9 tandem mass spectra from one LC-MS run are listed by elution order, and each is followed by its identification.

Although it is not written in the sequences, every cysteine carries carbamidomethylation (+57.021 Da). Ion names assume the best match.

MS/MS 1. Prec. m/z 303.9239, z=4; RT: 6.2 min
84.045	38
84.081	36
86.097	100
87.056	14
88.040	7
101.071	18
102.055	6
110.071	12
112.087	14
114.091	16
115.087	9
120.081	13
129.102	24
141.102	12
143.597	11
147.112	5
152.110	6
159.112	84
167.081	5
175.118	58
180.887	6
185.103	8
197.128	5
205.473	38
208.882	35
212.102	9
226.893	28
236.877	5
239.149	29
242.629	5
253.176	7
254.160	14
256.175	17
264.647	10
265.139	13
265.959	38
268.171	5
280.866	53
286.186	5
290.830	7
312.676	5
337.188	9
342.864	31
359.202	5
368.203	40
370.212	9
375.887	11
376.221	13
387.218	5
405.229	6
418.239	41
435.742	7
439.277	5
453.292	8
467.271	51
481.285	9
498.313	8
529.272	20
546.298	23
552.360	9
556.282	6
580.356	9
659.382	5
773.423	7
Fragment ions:
y1 +R: 175.118
y2^2+ +K: 152.110
y3 +D: 418.239
y4 +Q: 546.298
y5 +L: 659.382
y6 +N: 773.423
y6^2+: 387.218
y7^2+ +P: 435.742
y7^3+: 290.830
y8^3+ +R: 342.864
y9^3+ +V: 375.887
y2-NH3: 286.186
y2-NH3^2+: 143.597
y4-NH3: 529.272
y4-H2O^2+: 264.647
y4-NH3^2+: 265.139
a2: 159.112
int(RPN): 368.203
int(VRPN): 467.271
int(RPNL): 481.285
Imm-Q-NH3: 84.045
Imm-K-NH3: 84.081
Imm-L/I: 86.097
Imm-N: 87.056
Imm-D: 88.040
Imm-Q: 101.071
Imm-R-NH3: 112.087
y9^3+ isotope: 376.221
Likeliest peptide: SVRPNLQDKR (confidence 99%)
Error: -5.7 ppm

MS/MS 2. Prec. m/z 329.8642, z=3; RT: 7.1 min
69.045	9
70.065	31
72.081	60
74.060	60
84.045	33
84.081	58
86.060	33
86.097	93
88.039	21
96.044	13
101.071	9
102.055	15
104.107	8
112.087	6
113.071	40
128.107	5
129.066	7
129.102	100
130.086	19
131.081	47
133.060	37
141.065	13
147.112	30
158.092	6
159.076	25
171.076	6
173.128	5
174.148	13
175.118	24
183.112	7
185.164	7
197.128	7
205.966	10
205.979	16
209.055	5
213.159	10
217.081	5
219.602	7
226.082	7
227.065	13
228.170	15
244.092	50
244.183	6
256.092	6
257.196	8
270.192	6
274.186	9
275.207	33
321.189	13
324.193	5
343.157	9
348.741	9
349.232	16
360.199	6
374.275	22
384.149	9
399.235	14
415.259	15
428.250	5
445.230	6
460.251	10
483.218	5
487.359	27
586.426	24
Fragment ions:
y1 +K: 147.112
y1^2+: 74.060
y2 +K: 275.207
y3 +V: 374.275
y4 +L: 487.359
y4^2+: 244.183
y5 +V: 586.426
y7^2+ +DQ: 415.259
b2 +GT: 159.076
y1-H2O: 129.102
y1-NH3: 130.086
y2-H2O: 257.196
y6-NH3^2+: 349.232
b2-H2O: 141.065
b3-H2O: 256.092
b4-H2O: 384.149
b5-H2O: 483.218
a2: 131.081
p-NH3^3+: 324.193
int(VL-CO): 185.164
int(VL): 213.159
int(TD): 217.081
int(VK): 228.170
int(DQ): 244.092
int(DQV): 343.157
Imm-V: 72.081
Imm-Q-NH3: 84.045
Imm-K-NH3: 84.081
Imm-L/I: 86.097
Imm-D: 88.039
Imm-Q: 101.071
Likeliest peptide: GTDQVLVKK (confidence 99%)
Error: -5.3 ppm

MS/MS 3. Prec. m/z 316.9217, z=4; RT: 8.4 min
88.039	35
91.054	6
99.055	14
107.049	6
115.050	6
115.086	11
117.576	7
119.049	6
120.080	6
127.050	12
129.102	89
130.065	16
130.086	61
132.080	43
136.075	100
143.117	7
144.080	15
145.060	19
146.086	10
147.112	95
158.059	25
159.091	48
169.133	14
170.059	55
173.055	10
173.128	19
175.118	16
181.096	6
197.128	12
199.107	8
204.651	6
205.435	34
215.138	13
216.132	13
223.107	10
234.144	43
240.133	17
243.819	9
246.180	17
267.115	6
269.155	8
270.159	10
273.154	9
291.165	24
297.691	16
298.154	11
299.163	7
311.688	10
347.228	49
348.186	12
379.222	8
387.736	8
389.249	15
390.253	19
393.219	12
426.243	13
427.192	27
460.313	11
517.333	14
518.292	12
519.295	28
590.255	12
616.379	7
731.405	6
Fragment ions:
y1 +K: 147.112
y2 +S: 234.144
y2^2+: 117.576
y3 +G: 291.165
y3^2+: 146.086
y4 +G: 348.186
y1-H2O: 129.102
y1-NH3: 130.086
y2-H2O: 216.132
y3-H2O: 273.154
y5-H2O^2+: 223.107
b2-NH3: 298.154
b3-NH3: 426.243
b5-NH3^2+: 311.688
b6-NH3^2+: 393.219
Imm-D: 88.039
Imm-Y: 136.075
Imm-W: 159.091
Likeliest peptide: WKKPVYDGGSK (confidence 90%)
Error: -2.7 ppm

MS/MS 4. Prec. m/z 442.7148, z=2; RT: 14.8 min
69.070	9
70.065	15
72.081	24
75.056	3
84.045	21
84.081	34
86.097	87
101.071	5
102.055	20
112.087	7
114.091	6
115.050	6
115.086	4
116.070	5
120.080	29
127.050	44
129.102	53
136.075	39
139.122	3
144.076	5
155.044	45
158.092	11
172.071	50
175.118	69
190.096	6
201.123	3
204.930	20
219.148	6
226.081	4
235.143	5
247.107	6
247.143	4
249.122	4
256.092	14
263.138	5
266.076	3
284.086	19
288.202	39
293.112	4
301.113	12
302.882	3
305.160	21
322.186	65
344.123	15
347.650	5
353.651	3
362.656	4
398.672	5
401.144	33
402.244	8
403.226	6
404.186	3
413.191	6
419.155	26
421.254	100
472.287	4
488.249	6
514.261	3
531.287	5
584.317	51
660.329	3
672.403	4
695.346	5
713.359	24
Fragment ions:
y1 +R: 175.118
y2 +F: 322.186
y3 +V: 421.254
y4 +Y: 584.317
y5 +E: 713.359
b2 +GN: 172.071
b3 +E: 301.113
y1-NH3: 158.092
y2-NH3: 305.160
y5-H2O: 695.346
b2-NH3: 155.044
b3-NH3: 284.086
a2: 144.076
int(VF-CO): 219.148
int(YV-CO): 235.143
int(VF): 247.143
int(YV): 263.138
int(EY): 293.112
Imm-V: 72.081
Imm-E-H2O: 84.045
Imm-E: 102.055
Imm-R-NH3: 112.087
Imm-F: 120.080
Imm-Y: 136.075
Likeliest peptide: GNEYVFR (confidence 99%)
Error: -4.3 ppm

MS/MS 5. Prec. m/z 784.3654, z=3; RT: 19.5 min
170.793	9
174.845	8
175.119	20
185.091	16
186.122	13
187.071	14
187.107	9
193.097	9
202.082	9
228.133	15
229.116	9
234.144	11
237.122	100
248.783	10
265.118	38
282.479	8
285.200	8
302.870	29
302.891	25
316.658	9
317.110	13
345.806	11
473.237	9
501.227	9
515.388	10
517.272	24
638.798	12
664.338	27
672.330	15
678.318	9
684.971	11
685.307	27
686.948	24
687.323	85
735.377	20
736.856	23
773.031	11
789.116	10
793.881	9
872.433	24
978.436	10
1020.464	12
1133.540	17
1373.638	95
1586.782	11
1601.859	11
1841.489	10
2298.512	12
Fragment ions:
y1 +R: 175.119
y5: 517.272
y6 +F: 664.338
y7 +A: 735.377
y8 +H: 872.433
y12^2+: 638.798
y13 +P: 1373.638
y13^2+: 687.323
y14^2+ +V: 736.856
y15^2+ +N: 793.881
b2 +TY: 265.118
y13-H2O^2+: 678.318
a2: 237.122
int(PS): 185.091
int(AD): 187.071
int(SN): 202.082
int(NL): 228.133
int(DSN): 317.110
Likeliest peptide: TYADSNLNVPSSTEHAFPSSAR (confidence 90%)
Error: -3.5 ppm

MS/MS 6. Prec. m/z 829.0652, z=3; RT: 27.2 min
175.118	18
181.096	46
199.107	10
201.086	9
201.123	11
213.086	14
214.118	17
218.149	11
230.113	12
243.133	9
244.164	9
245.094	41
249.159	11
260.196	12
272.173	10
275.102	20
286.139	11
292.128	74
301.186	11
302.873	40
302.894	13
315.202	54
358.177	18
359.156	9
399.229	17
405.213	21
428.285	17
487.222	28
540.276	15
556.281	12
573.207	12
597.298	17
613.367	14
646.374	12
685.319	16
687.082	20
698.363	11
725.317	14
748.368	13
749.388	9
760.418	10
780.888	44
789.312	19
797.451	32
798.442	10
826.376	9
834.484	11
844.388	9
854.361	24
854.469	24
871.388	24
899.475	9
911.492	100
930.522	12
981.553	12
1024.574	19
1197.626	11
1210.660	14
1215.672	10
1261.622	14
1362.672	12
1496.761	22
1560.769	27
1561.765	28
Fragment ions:
y2 +AK: 218.149
y3 +P: 315.202
y4 +L: 428.285
y6 +GQ: 613.367
y8 +PS: 797.451
y8^2+: 399.229
y9 +G: 854.469
y10 +G: 911.492
y11 +I: 1024.574
y12 +W: 1210.660
b8: 789.312
y2-NH3: 201.123
b6-H2O: 573.207
int(ATG): 230.113
int(PM(ox)L): 358.177
int(PM(ox)LE): 487.222
int(PTPM(ox)L): 556.281
int(PTPM(ox)LE): 685.319
Likeliest peptide: CSATGNPTPM(ox)LEWIGGPSGQLPAK (confidence 90%)
Error: -1.6 ppm

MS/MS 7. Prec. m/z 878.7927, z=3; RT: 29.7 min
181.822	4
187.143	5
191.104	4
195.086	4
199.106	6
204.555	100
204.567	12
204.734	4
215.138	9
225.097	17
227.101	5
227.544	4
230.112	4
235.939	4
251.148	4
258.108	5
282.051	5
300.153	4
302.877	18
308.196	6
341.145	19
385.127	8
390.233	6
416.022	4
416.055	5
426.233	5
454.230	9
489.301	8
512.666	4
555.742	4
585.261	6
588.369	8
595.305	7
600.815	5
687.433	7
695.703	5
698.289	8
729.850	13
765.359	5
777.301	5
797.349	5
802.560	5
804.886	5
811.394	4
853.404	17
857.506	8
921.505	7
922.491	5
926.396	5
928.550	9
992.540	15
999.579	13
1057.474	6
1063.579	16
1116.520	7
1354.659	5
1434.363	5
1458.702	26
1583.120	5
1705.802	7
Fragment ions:
y4: 390.233
y5 +V: 489.301
y6 +V: 588.369
y7 +V: 687.433
y9 +SM(ox): 921.505
y10 +A: 992.540
y11 +A: 1063.579
b2 +IT: 215.138
b10^2+: 600.815
b12 +EE: 1458.702
b12^2+: 729.850
y9-CH4SO: 857.506
y11-CH4SO: 999.579
b4-H2O: 454.230
a2: 187.143
int(AAS): 230.112
Likeliest peptide: ITQETIRQETEEIAASM(ox)VVVATAK (confidence 90%)
Error: -0.7 ppm

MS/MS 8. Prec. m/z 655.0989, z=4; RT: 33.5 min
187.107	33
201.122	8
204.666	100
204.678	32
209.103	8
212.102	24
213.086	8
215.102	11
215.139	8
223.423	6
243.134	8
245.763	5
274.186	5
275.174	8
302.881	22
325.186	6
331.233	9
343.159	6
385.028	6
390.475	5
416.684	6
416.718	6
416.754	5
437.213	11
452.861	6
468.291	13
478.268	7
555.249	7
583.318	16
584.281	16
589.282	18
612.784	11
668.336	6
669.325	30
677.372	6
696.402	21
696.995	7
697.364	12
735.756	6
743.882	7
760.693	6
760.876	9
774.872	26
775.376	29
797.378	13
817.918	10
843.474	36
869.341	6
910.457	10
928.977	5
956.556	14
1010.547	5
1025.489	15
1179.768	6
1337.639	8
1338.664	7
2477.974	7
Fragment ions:
y3 +ALK: 331.233
y4 +H: 468.291
y5 +D: 583.318
y6 +L: 696.402
y7 +F: 843.474
y8 +L: 956.556
b2 +DV: 215.102
b3 +Q: 343.159
b11^2+: 612.784
b12 +L: 1337.639
b12^2+: 669.325
b14^2+ +PN: 774.872
a2: 187.107
int(LPN): 325.186
int(LDHA): 437.213
b14^2+ isotope: 775.376
Likeliest peptide: DVQAM(ox)HKPVSDLPNLLFLDHALK (confidence 99%)
Error: -2.6 ppm

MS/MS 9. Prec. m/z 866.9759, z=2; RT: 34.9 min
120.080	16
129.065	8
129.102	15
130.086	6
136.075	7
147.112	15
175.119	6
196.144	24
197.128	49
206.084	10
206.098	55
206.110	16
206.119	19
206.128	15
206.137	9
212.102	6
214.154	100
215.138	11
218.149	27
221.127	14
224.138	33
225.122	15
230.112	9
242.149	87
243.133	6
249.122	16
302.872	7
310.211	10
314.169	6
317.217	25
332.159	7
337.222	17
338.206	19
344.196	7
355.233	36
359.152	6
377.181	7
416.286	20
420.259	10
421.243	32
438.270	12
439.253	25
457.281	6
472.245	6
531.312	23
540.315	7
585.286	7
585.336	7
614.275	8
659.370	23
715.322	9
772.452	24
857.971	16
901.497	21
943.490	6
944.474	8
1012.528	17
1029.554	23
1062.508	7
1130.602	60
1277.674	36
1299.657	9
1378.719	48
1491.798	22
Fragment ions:
y1 +K: 147.112
y2 +A: 218.149
y3 +V: 317.217
y4 +V: 416.286
y5 +D: 531.312
y6 +Q: 659.370
y7 +L: 772.452
y8 +E: 901.497
y9 +Q: 1029.554
y10 +T: 1130.602
y11 +F: 1277.674
y12 +T: 1378.719
y13 +I: 1491.798
b2 +QL: 242.149
b3 +I: 355.233
y1-H2O: 129.102
y1-NH3: 130.086
y9-NH3: 1012.528
b2-H2O: 224.138
b2-NH3: 225.122
b3-H2O: 337.222
b3-NH3: 338.206
b4-H2O: 438.270
b4-NH3: 439.253
b5-H2O: 585.336
b8-H2O: 943.490
b8-NH3: 944.474
b11-H2O: 1299.657
a2: 214.154
p-H2O^2+: 857.971
int(IT-H2O): 197.128
int(TQ-H2O): 212.102
int(IT): 215.138
int(TF-CO): 221.127
int(TQ): 230.112
int(EL): 243.133
int(TF): 249.122
int(DVV): 314.169
int(TQE): 359.152
int(FTQ): 377.181
Imm-F: 120.080
Likeliest peptide: QLITFTQELQDVVAK (confidence 99%)
Error: -2.0 ppm

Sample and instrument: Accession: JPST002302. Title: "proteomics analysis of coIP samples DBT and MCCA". Organism: Mus musculus. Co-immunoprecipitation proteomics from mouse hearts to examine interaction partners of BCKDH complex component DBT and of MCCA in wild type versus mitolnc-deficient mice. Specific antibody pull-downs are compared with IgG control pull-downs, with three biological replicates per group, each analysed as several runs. Experimental condition: genotype: wild type; treatment: anti-MCCA antibody pull-down. Digestion enzyme: trypsin. How were the spectra acquired? On Q Exactive, using HCD.